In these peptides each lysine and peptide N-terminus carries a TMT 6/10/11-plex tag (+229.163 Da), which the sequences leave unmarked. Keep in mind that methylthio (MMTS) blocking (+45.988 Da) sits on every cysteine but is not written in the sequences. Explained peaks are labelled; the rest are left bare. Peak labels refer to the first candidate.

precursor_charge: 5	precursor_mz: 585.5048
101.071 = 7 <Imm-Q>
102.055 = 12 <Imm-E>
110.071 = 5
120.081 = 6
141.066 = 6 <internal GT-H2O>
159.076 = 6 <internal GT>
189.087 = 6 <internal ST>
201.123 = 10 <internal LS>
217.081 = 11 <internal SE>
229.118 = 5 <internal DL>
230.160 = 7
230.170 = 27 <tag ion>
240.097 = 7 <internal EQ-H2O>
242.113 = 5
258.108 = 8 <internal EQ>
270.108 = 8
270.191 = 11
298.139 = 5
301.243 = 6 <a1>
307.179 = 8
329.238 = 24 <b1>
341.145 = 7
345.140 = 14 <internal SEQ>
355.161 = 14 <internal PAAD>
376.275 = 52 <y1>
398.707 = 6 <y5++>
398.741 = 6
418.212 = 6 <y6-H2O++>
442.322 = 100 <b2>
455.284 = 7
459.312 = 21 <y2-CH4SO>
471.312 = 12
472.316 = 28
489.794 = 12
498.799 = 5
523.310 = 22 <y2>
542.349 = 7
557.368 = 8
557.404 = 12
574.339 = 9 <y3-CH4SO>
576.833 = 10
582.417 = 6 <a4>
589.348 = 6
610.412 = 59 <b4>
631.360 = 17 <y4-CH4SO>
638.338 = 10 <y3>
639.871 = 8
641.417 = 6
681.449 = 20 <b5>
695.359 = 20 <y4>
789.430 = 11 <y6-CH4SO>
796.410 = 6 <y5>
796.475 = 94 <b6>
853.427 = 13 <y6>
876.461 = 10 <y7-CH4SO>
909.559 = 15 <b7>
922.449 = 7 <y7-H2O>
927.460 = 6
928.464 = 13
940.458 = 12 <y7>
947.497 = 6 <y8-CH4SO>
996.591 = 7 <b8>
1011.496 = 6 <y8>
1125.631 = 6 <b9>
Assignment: VIPAADLSEQISTAGTEASGTGN(deam)M(ox)K
Match confidence: 0.99
Monoisotopic mass: 2922.4898 Da
Intensity explained: 77%
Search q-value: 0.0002

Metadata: Taxonomy: Mus musculus. Tissue proteins extracted, trypsin digested, TMT 10-plex labeled and pooled; acetyl-lysine immunoaffinity enrichment, then TiO2 phosphopeptide enrichment of flow-through; 2D nanoLC-MS/MS on Dionex UltiMate 3000 with Orbitrap Fusion Lumos, MS2 quantification. Sample details: strain: C57BL/6J; material: quadriceps muscle; extract: TiO2 phosphopeptide enrichment (acetyl-lysine flow-through); sex: female; mixed groups: young, aged, aged + Corylin, pooled reference. Proteolysis was carried out with trypsin. Mass spectrometer: Orbitrap Fusion Lumos.